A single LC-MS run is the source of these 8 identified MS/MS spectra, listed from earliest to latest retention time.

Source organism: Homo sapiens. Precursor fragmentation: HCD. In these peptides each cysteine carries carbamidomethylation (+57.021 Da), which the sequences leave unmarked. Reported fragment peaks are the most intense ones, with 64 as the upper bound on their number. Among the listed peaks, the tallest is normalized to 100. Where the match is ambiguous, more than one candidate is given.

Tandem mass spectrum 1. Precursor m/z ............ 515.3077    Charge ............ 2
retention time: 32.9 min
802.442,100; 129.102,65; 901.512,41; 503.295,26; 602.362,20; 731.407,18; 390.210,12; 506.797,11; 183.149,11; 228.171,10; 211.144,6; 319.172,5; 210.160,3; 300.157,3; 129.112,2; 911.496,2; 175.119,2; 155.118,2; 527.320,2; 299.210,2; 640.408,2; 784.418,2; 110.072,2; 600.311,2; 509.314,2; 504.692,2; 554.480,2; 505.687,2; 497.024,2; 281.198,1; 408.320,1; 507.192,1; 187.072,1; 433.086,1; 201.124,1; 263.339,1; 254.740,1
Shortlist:
#1 KVAEVLASGR (confidence 99%)
PTMs: none
Source protein: Apoptosis-inducing factor 3 (AIFM3, Q96NN9)
Position in protein: 569-578
Observed mass: 1028.601 Da
Explained peaks:
* 175.119 = y1+
* 319.172 = y3+
* 390.210 = y4+
* 503.295 = y5+
* 602.362 = y6+
* 731.407 = y7+
* 802.442 = y8+
* 901.512 = y9+
* 228.171 = b2+
* 299.210 = b3+
* 527.320 = b5+
* 640.408 = b6+
* 210.160 = b2-H2O+
* 211.144 = b2-NH3+
* 281.198 = b3-H2O+
* 509.314 = b5-H2O+
* 506.797 = prec-NH3++
* 300.157 = internal VAE

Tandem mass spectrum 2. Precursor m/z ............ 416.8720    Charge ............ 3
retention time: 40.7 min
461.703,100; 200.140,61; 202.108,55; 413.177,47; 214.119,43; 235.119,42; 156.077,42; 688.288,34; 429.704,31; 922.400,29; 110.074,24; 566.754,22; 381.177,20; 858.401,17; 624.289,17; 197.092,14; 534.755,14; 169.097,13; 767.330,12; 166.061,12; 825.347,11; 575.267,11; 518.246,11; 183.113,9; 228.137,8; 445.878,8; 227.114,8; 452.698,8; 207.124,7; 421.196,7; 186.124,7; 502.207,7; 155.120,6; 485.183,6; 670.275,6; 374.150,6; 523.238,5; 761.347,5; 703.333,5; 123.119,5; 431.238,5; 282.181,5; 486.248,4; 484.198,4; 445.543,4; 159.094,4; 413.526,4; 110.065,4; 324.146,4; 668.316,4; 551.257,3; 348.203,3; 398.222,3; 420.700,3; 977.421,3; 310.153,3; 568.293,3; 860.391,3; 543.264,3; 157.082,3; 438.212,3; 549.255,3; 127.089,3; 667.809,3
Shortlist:
#1 VNIPHWQM[+15.9949]AH (confidence 99%)
PTMs: oxidation on M8
Source protein: Apoptosis-inducing factor 3 (AIFM3, Q96NN9)
Position in protein: 481-490
Observed mass: 1247.594 Da
Explained peaks:
* 156.077 = y1+
* 227.114 = y2+
* 374.150 = y3+
* 502.207 = y4+
* 688.288 = y5+
* 825.347 = y6+
* 413.177 = y6++
* 922.400 = y7+
* 461.703 = y7++
* 518.246 = y8++
* 575.267 = y9++
* 214.119 = b2+
* 310.153 = y3-CH4SO+
* 438.212 = y4-CH4SO+
* 484.198 = y4-H2O+
* 485.183 = y4-NH3+
* 624.289 = y5-CH4SO+
* 761.347 = y6-CH4SO+
* 381.177 = y6-CH4SO++
* 858.401 = y7-CH4SO+
* 429.704 = y7-CH4SO++
* 486.248 = y8-CH4SO++
* 543.264 = y9-CH4SO++
* 566.754 = y9-NH3++
* 197.092 = b2-NH3+
* 186.124 = a2+
* 200.140 = internal NI-CO
* 207.124 = internal PH-CO
* 228.137 = internal NI
* 235.119 = internal PH
* 324.146 = internal HW
* 348.203 = internal IPH
* 421.196 = internal PHW
* 549.255 = internal PHWQ
* 767.330 = internal PHWQM[+15.9949]A
* 110.074 = imm. H
* 159.094 = imm. W
* 157.082 = y1+ isotope

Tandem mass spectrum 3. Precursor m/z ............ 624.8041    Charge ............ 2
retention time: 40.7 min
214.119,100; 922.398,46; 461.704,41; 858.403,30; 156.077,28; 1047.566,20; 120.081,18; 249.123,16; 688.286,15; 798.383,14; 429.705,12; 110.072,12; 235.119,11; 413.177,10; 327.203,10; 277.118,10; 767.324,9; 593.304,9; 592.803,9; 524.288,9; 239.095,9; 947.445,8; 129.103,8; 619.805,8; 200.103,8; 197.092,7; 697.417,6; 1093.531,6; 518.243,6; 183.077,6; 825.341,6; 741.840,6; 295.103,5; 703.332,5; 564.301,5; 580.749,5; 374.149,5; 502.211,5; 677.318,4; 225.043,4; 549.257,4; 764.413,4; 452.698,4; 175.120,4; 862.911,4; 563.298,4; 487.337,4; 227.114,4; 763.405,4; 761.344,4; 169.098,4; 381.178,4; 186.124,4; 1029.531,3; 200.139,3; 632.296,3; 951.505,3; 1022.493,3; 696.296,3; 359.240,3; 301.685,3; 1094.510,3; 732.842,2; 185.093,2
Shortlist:
#1 VNIPHWQM[+15.9949]AH (confidence 99%)
PTMs: oxidation on M8
Source protein: Apoptosis-inducing factor 3 (AIFM3, Q96NN9)
Position in protein: 481-490
Observed mass: 1247.594 Da
Explained peaks:
* 156.077 = y1+
* 227.114 = y2+
* 374.149 = y3+
* 502.211 = y4+
* 688.286 = y5+
* 825.341 = y6+
* 413.177 = y6++
* 922.398 = y7+
* 461.704 = y7++
* 518.243 = y8++
* 214.119 = b2+
* 327.203 = b3+
* 1022.493 = b8+
* 1093.531 = b9+
* 761.344 = y6-CH4SO+
* 381.178 = y6-CH4SO++
* 858.403 = y7-CH4SO+
* 429.705 = y7-CH4SO++
* 197.092 = b2-NH3+
* 1029.531 = b9-CH4SO+
* 186.124 = a2+
* 592.803 = prec-CH4SO++
* 235.119 = internal PH
* 549.257 = internal PHWQ
* 696.296 = internal PHWQM[+15.9949]
* 110.072 = imm. H
* 593.304 = prec-CH4SO++ isotope

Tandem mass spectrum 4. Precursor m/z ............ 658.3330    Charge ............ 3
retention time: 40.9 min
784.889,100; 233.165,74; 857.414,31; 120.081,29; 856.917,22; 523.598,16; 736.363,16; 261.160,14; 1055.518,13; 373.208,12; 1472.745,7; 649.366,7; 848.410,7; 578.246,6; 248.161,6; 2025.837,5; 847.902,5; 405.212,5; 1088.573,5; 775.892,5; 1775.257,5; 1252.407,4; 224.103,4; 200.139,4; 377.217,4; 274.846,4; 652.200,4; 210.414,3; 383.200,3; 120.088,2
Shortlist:
#1 FIGSPPGYVGHEEGGQLTK (confidence 90%)
PTMs: none
Observed mass: 1971.977 Da
Explained peaks:
* 248.161 = y2+
* 1055.518 = y10+
* 736.363 = y14++
* 784.889 = y15++
* 856.917 = y17++
* 261.160 = b2+
* 405.212 = b4+
* 848.410 = y17-NH3++
* 233.165 = a2+
* 377.217 = a4+
* 120.081 = imm. F
* 857.414 = y17++ isotope

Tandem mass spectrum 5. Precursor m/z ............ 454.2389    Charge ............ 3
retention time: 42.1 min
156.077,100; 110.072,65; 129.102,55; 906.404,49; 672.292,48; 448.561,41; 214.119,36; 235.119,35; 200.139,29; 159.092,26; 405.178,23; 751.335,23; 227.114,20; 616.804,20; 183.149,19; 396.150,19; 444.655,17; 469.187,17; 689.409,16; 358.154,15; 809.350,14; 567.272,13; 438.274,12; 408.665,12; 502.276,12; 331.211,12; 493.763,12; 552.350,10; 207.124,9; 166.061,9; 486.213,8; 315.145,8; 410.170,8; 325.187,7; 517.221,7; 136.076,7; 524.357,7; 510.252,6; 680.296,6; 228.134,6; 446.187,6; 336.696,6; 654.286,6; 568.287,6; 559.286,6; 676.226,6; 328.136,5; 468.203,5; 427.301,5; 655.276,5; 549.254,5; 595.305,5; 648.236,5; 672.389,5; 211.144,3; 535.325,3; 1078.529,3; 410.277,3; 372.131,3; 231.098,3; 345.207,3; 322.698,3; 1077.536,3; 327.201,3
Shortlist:
#1 KVNIPHWQMAH (confidence 99%)
PTMs: none
Source protein: Apoptosis-inducing factor 3 (AIFM3, Q96NN9)
Position in protein: 480-490
Observed mass: 1359.695 Da
Explained peaks:
* 156.077 = y1+
* 227.114 = y2+
* 358.154 = y3+
* 486.213 = y4+
* 672.292 = y5+
* 809.350 = y6+
* 405.178 = y6++
* 906.404 = y7+
* 510.252 = y8++
* 567.272 = y9++
* 616.804 = y10++
* 552.350 = b5+
* 689.409 = b6+
* 345.207 = b6++
* 502.276 = b8++
* 468.203 = y4-H2O+
* 469.187 = y4-NH3+
* 328.136 = y5-NH3++
* 211.144 = b2-NH3+
* 325.187 = b3-NH3+
* 438.274 = b4-NH3+
* 535.325 = b5-NH3+
* 672.389 = b6-NH3+
* 336.696 = b6-NH3++
* 493.763 = b8-NH3++
* 559.286 = b9-NH3++
* 524.357 = a5+
* 448.561 = prec-NH3+++
* 200.139 = internal NI-CO
* 207.124 = internal PH-CO
* 214.119 = internal VN
* 228.134 = internal NI
* 235.119 = internal PH
* 315.145 = internal WQ
* 327.201 = internal VNI
* 446.187 = internal WQM
* 517.221 = internal WQMA
* 549.254 = internal PHWQ
* 680.296 = internal PHWQM
* 751.335 = internal PHWQMA
* 110.072 = imm. H
* 159.092 = imm. W

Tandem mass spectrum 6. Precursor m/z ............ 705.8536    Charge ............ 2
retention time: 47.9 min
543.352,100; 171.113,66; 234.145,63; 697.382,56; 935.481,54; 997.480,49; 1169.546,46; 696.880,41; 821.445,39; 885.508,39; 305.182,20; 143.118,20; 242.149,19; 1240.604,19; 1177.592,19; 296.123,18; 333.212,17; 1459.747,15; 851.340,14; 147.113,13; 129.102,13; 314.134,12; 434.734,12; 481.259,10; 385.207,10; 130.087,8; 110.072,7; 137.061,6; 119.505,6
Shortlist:
#1 AVASM[+15.9949]NYDPIVSK (confidence 99%)
PTMs: oxidation on M5
Source protein: Apoptosis-inducing factor 3 (AIFM3, Q96NN9)
Position in protein: 557-569
Observed mass: 1409.693 Da
Explained peaks:
* 147.113 = y1+
* 234.145 = y2+
* 333.212 = y3+
* 543.352 = y5+
* 821.445 = y7+
* 935.481 = y8+
* 1169.546 = y10+
* 1240.604 = y11+
* 171.113 = b2+
* 242.149 = b3+
* 129.102 = y1-H2O+
* 130.087 = y1-NH3+
* 143.118 = a2+

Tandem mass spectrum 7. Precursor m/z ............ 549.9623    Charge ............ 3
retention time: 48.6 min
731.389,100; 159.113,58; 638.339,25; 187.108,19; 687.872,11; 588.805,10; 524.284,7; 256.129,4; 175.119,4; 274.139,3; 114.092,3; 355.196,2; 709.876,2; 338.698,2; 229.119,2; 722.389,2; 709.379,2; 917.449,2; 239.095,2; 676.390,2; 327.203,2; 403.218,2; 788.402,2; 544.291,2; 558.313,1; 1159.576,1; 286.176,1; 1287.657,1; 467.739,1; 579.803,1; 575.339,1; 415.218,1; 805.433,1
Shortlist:
#1 SVSVVELEETPFRR (confidence 99%)
PTMs: none
Source protein: Apoptosis-inducing factor 3 (AIFM3, Q96NN9)
Position in protein: 357-370
Observed mass: 1646.865 Da
Explained peaks:
* 175.119 = y1+
* 575.339 = y4+
* 676.390 = y5+
* 338.698 = y5++
* 805.433 = y6+
* 403.218 = y6++
* 467.739 = y7++
* 524.284 = y8++
* 588.805 = y9++
* 638.339 = y10++
* 687.872 = y11++
* 731.389 = y12++
* 187.108 = b2+
* 274.139 = b3+
* 558.313 = y4-NH3+
* 788.402 = y6-NH3+
* 917.449 = y7-NH3+
* 1159.576 = y9-NH3+
* 579.803 = y9-H2O++
* 722.389 = y12-H2O++
* 256.129 = b3-H2O+
* 355.196 = b4-H2O+
* 159.113 = a2+
* 544.291 = prec-NH3+++
* 229.119 = internal VE
* 286.176 = internal VSV
* 415.218 = internal SVVE

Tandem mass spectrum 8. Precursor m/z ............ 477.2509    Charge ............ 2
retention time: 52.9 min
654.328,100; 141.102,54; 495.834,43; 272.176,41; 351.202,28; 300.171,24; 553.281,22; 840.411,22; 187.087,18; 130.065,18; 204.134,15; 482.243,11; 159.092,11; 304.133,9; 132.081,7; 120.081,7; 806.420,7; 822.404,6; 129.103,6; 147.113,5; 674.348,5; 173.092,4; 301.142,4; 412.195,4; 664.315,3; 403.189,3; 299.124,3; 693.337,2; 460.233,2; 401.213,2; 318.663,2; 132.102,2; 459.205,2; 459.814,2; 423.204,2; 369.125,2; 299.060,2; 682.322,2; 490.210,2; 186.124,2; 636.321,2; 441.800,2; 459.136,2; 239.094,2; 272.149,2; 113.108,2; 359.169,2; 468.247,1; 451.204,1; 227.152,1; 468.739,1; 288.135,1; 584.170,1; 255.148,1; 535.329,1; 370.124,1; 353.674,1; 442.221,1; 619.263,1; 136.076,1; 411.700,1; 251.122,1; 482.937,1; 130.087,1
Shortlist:
#1 LWTAMFGK (confidence 99%)
PTMs: none
Source protein: Apoptosis-inducing factor 3 (AIFM3, Q96NN9)
Position in protein: 513-520
Observed mass: 952.487 Da
Explained peaks:
* 147.113 = y1+
* 204.134 = y2+
* 351.202 = y3+
* 482.243 = y4+
* 553.281 = y5+
* 654.328 = y6+
* 840.411 = y7+
* 300.171 = b2+
* 129.103 = y1-H2O+
* 130.087 = y1-NH3+
* 186.124 = y2-H2O+
* 636.321 = y6-H2O+
* 318.663 = y6-H2O++
* 822.404 = y7-H2O+
* 411.700 = y7-H2O++
* 412.195 = y7-NH3++
* 272.176 = a2+
* 468.247 = prec-H2O++
* 468.739 = prec-NH3++
* 173.092 = internal TA
* 288.135 = internal WT
* 304.133 = internal TAM
* 359.169 = internal WTA
* 451.204 = internal TAMF
* 490.210 = internal WTAM
* 120.081 = imm. F
* 159.092 = imm. W